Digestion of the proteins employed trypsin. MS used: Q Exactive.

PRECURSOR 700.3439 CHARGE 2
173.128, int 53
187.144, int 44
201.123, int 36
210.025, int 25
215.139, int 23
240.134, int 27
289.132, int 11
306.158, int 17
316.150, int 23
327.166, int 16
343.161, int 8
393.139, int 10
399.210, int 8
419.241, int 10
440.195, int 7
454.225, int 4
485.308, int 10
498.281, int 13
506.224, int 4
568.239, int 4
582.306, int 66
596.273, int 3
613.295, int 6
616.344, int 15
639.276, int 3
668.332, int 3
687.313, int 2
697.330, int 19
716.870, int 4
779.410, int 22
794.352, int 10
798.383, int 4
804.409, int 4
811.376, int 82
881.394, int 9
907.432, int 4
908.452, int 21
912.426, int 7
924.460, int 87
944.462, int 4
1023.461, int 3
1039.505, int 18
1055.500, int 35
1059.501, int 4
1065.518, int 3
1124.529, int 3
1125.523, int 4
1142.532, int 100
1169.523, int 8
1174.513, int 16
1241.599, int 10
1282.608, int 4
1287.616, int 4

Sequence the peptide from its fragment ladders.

A precursor at m/z 700.3439 with charge 2+ means a neutral mass of 1398.673 Da.

The y-ion series, read from the C-terminus, with a start of 19.018 (water plus a proton):
y2 306.158: +287.140 = a gap that fits M + R, or T + W (order open)
y3 419.241: +113.083 = L/I
y4 582.306: +163.065 = Y
y5 697.330: +115.024 = D
y6 811.376: +114.046 = N
y7 924.460: +113.084 = L/I
y8 1055.500: +131.040 = M
y9 1142.532: +87.032 = S
y10 1241.599: +99.067 = V
What is left from the last y ion to MH+: 158.08 = a gap that fits A + S, or G + T (order open)

The steps fix <gap 158.08>VSMLNDYL<gap 287.140>, where a mass stands for residues that they leave open. Each L may be isoleucine.

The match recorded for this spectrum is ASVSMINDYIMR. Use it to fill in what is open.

The gap of 158.08 is AS, calculated 158.069.
The gap of 287.140 is MR, calculated 287.142.
Whole peptide: calculated 1398.664 Da, measured 1398.673.

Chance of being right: 90%
Interpreted peaks: 240.13: b3-18 | 289.13: y2-17 | 306.16: y2 | 327.17: b4-18 | 343.16: int(IND) | 393.14: int(NDY) | 419.24: y3 | 454.23: y7-17(2+) | 506.22: int(INDY) | 582.31: y4 | 697.33: y5 | 794.35: y6-17 | 811.38: y6 | 907.43: y7-17 | 924.46: y7 | 1055.50: y8 | 1124.53: y9-18 | 1125.52: y9-18 13C | 1142.53: y9 | 1241.60: y10